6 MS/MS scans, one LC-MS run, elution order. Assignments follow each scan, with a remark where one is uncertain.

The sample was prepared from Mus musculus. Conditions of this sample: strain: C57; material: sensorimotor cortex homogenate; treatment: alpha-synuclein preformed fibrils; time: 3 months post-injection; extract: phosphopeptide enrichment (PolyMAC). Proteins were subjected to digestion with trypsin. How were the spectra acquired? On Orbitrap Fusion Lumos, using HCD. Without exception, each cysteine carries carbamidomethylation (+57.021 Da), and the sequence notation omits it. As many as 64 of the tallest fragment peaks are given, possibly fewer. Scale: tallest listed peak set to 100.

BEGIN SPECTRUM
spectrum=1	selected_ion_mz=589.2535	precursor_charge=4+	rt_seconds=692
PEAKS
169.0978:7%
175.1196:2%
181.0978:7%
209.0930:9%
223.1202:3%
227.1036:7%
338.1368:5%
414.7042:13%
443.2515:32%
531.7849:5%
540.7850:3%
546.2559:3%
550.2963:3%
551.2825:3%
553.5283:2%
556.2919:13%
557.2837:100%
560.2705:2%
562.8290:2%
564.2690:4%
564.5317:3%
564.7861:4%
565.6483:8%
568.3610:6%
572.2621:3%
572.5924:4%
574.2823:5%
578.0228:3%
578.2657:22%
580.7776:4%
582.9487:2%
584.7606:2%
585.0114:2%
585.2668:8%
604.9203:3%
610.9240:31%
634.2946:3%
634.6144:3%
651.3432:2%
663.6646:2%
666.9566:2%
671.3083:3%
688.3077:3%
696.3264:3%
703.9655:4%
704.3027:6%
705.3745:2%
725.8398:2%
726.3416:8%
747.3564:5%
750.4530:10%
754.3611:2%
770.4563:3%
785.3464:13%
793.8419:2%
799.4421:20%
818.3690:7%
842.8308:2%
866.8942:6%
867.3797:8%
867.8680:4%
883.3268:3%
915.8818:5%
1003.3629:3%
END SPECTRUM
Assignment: EPEPAPPYHS(ph)PEDSRDHADK (strong, 90%)
Elemental formula: C97H141N28O39P
Precursor error: +8.5 ppm
Explained intensity: 21%
Source protein: Potassium voltage-gated channel subfamily KQT member 2 (Kcnq2, Q9Z351)
Order taken from the database: E1-P2, P4-A5, P6-D13, S14-R15, D16-K20
Ions assigned: 209.0930: b(2)-H2O; 227.1036: b(2); 338.1368: b(3)-H2O; 414.7042: y(7)²⁺; 585.2668: y(5); 610.9240: y(15)³⁺; 666.9566: y(17)³⁺; 688.3077: y(12)-H3PO4²⁺; 818.3690: y(14)-H3PO4²⁺; 866.8942: y(15)-H3PO4²⁺; 915.8818: y(15)²⁺

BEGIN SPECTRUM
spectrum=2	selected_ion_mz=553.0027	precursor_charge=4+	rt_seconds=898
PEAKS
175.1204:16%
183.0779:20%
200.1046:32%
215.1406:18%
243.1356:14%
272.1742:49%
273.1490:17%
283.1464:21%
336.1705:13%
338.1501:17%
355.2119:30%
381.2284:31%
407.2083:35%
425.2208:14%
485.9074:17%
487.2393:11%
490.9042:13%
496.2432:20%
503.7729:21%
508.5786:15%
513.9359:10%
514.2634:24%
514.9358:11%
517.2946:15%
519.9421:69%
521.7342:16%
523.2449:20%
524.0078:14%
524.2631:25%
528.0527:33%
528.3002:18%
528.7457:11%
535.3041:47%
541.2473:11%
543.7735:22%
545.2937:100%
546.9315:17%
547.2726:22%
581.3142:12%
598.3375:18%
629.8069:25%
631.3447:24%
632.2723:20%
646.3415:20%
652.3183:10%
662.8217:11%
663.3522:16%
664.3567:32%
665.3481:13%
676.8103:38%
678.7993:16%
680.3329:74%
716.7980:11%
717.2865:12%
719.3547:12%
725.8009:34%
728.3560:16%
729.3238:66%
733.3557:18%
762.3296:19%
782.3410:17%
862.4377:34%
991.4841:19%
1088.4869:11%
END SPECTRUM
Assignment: S(ph)RDSSHERAESQLTPCIR (weak, 40%); alternatively SRDS(ph)SHERAESQLTPCIR (very weak, 20%); alternatively SRDSS(ph)HERAESQLTPCIR (very weak, 20%); alternatively SRDSSHERAES(ph)QLTPCIR (very weak, 10%)
Source protein: BTB/POZ domain-containing protein 10 (Btbd10, Q80X66)
Ions assigned for the leading candidate: 175.1204: y(1); 273.1490: y(4)²⁺; 543.7735: y(9)-NH3²⁺; 545.2937: y(4); 646.3415: y(5); 676.8103: b(12)-H3PO4²⁺; 716.7980: b(12)-H2O²⁺; 717.2865: b(12)-NH3²⁺; 725.8009: b(12)²⁺; 733.3557: b(13)-H3PO4²⁺; 782.3410: b(13)²⁺

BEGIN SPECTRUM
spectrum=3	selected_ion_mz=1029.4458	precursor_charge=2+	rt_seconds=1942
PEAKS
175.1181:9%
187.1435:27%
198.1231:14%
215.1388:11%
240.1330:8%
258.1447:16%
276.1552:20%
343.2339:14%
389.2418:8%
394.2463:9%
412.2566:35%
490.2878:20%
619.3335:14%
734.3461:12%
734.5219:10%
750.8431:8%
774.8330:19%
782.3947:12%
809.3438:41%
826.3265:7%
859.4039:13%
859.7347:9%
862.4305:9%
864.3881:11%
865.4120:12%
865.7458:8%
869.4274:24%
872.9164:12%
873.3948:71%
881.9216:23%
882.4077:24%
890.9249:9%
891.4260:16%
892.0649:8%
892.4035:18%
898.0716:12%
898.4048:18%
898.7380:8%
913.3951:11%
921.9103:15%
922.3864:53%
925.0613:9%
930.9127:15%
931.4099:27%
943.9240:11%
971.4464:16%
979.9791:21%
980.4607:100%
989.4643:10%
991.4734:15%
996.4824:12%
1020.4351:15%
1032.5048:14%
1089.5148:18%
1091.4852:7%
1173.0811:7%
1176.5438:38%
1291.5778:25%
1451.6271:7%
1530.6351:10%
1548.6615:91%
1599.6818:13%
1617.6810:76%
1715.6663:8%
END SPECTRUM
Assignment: TIKS(ph)PCDSGYSYETIEK (very strong, 99%)
Elemental formula: C85H133N20O35PS
Precursor error: +3.4 ppm
Explained intensity: 63%
Source protein: Microtubule-associated protein 1B (Map1b, P14873)
Order taken from the database: T1-I2, E16-K17
Ions assigned: 187.1435: a(2); 215.1388: b(2); 258.1447: y(2)-H2O; 276.1552: y(2); 343.2339: b(3); 389.2418: y(3); 412.2566: b(4)-H3PO4; 490.2878: y(4); 619.3335: y(5); 774.8330: y(13)²⁺; 782.3947: y(6); 809.3438: y(14)-H3PO4²⁺; 826.3265: b(14)-H2O²⁺; 869.4274: y(7); 873.3948: y(15)-H3PO4²⁺; 922.3864: y(15)²⁺; 980.4607: precursor-H3PO4²⁺; 1020.4351: precursor-H2O²⁺; 1032.5048: y(8); 1089.5148: y(9); 1091.4852: b(10)-H3PO4; 1176.5438: y(10); 1291.5778: y(11); 1451.6271: y(12); 1530.6351: y(13)-H2O; 1548.6615: y(13); 1617.6810: y(14)-H3PO4; 1715.6663: y(14)

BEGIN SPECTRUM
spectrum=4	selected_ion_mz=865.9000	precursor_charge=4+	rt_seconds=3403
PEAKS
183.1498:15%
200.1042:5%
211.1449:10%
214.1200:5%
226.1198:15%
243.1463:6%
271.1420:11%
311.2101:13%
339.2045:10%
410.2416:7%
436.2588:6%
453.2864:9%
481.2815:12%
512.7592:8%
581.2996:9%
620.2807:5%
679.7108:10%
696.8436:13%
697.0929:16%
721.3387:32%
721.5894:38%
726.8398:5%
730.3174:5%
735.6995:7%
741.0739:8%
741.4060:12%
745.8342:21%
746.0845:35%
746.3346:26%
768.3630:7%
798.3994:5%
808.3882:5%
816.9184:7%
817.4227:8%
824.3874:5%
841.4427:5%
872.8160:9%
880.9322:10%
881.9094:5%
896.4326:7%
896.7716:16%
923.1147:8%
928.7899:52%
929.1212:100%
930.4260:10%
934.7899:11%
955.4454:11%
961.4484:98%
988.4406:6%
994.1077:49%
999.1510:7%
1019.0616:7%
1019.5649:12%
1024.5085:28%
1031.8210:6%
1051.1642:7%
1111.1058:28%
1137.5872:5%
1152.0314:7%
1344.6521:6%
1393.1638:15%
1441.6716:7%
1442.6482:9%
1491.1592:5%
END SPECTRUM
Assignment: AAAGPLPPIS(ph)ADTRDQFGSSHS(ph)LPEVQQHMR (very weak, 10%); alternatively AAAGPLPPISADTRDQFGS(ph)S(ph)HSLPEVQQHMR (very weak, 10%); alternatively AAAGPLPPISADTRDQFGS(ph)SHS(ph)LPEVQQHMR (very weak, 10%); alternatively AAAGPLPPIS(ph)ADTRDQFGS(ph)SHSLPEVQQHMR (very weak, 5%)
Ions assigned for the leading candidate: 214.1200: b(3); 243.1463: a(4); 271.1420: b(4); 453.2864: a(6); 481.2815: b(6); 512.7592: y(8)²⁺; 994.1077: y(25)³⁺; 1024.5085: y(8); 1137.5872: y(9); 1441.6716: y(25)-H3PO4²⁺

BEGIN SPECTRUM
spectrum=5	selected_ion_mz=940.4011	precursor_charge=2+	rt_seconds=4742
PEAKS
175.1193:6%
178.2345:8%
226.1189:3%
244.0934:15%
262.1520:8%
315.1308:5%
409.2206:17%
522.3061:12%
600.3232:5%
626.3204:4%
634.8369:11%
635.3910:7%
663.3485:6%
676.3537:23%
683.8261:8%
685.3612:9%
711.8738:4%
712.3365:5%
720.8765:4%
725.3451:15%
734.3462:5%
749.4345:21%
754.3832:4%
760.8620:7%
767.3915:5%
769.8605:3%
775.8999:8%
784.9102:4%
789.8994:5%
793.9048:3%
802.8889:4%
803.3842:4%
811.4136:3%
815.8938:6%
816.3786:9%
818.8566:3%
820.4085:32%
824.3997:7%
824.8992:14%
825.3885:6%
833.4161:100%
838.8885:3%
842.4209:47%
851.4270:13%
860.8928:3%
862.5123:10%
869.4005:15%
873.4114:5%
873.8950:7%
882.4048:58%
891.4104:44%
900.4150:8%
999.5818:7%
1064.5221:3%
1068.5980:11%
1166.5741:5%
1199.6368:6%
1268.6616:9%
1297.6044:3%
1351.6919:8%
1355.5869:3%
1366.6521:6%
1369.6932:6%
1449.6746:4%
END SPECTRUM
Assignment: DQATS(ph)MS(ph)HINLLFSR (strong, 95%)
Elemental formula: C73H120N22O30P2S
Precursor error: +7.4 ppm
Explained intensity: 29%
Source protein: Family with sequence similarity 171, member A1 (Fam171a1, A2ATK9)
Order taken from the database: D1-Q2, T4-S5
Ions assigned: 175.1193: y(1); 244.0934: b(2); 262.1520: y(2); 315.1308: b(3); 409.2206: y(3); 522.3061: y(4); 600.3232: y(10)-H3PO4²⁺; 635.3910: y(5); 683.8261: y(11)-H3PO4²⁺; 734.3462: y(12)-H3PO4²⁺; 749.4345: y(6); 769.8605: y(13)-H3PO4²⁺; 818.8566: y(13)²⁺; 862.5123: y(7); 891.4104: precursor-H3PO4²⁺; 999.5818: y(8); 1068.5980: y(9)-H3PO4; 1166.5741: y(9); 1199.6368: y(10)-H3PO4; 1297.6044: y(10); 1366.6521: y(11)-H3PO4

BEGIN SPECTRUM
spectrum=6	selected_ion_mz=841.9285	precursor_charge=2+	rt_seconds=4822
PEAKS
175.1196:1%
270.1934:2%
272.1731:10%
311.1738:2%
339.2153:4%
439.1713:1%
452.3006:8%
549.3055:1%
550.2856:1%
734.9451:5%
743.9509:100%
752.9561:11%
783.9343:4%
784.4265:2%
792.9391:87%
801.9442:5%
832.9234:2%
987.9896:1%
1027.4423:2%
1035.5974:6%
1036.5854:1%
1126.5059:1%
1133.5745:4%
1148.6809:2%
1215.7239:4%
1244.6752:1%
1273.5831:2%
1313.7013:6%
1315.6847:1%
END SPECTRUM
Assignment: RLS(ph)LPGLLSQVS(ph)PR (strong, 90%)
Elemental formula: C67H121N21O25P2
Precursor error: +6.3 ppm
Explained intensity: 49%
Source protein: Alsin (Als2, Q920R0)
Order taken from the database: R1-L2, S3-L4, P5-V11
Ions assigned: 175.1196: y(1); 270.1934: b(2); 272.1731: y(2); 339.2153: b(3)-H3PO4; 439.1713: y(3); 452.3006: b(4)-H3PO4; 792.9391: precursor-H3PO4²⁺; 832.9234: precursor-H2O²⁺; 1035.5974: y(10)-H3PO4; 1133.5745: y(10); 1148.6809: y(11)-H3PO4; 1244.6752: b(11); 1313.7013: b(12)-H3PO4; 1315.6847: y(12)-H3PO4